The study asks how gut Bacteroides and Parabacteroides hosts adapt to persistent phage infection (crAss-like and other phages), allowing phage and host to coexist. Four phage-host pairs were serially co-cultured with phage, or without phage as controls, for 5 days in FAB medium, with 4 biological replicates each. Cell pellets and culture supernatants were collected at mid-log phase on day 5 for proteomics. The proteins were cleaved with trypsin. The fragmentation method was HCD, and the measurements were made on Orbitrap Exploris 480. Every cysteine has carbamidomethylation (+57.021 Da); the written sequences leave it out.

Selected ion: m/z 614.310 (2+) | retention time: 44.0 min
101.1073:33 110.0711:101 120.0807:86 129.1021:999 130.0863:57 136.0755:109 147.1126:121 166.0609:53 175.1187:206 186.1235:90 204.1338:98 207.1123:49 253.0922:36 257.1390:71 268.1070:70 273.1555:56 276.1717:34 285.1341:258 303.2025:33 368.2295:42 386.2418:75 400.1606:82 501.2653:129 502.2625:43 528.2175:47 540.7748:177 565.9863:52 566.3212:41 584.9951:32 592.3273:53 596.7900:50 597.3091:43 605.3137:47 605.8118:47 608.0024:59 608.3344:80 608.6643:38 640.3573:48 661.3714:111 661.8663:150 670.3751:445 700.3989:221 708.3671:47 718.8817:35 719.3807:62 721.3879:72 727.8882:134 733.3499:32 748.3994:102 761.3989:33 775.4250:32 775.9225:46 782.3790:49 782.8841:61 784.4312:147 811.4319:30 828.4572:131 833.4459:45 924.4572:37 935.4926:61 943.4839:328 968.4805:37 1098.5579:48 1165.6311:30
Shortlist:
- FHDQPVSIER [high, 99%]
Mods: none; Formula: C54H82N16O17; Theoretical neutral mass: 1226.6044 Da; Matched intensity: 28%; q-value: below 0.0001; Residues whose order the peaks leave open: P5-I8
Labelled peaks:
immonium H 110.0711
immonium F 120.0807
y1 175.1187
a2 257.1390
b2 285.1341
b3 400.1606
b4 528.2175
y9 2+ 540.7748
y6 700.3989
y7-NH3 811.4319
y7 828.4572
b8 924.4572
y8 943.4839
Looks chimeric with: KYNLGNAYVGK, charge 2, m/z 613.83; its peaks: y1 147.1126, y2 204.1338, y3 303.2025, y7 708.3671, b7 761.3989, y9 935.4926, y10 1098.5579